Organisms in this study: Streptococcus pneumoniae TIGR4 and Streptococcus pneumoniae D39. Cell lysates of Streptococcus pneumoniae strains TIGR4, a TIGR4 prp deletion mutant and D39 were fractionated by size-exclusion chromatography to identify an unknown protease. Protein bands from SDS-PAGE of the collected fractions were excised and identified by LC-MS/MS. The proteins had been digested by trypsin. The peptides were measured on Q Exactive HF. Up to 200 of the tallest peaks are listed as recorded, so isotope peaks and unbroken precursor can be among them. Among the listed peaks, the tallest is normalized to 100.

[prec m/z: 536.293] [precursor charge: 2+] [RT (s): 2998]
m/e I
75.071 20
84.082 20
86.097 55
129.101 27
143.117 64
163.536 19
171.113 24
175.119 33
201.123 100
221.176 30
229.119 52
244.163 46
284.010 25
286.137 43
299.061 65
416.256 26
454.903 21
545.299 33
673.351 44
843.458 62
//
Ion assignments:
y1 +R: 175.12
y3 +QL: 416.26
y4 +E: 545.30
y5 +Q: 673.35
y7 +GL: 843.46
b2 +VE: 229.12
b3 +G: 286.14
a2: 201.12
GL-CO internal: 143.12
GL internal: 171.11
imm(L/I): 86.10
Assignment: VEGLQEQLR (99%)
Modified residues: none
Formula: C45H78N14O16
Source protein: Alanine--tRNA ligase (alaS, Q04JW5)
Location: 736-744
Observed mass: 1070.571 Da
Order taken from the database: V1-E2, Q7-L8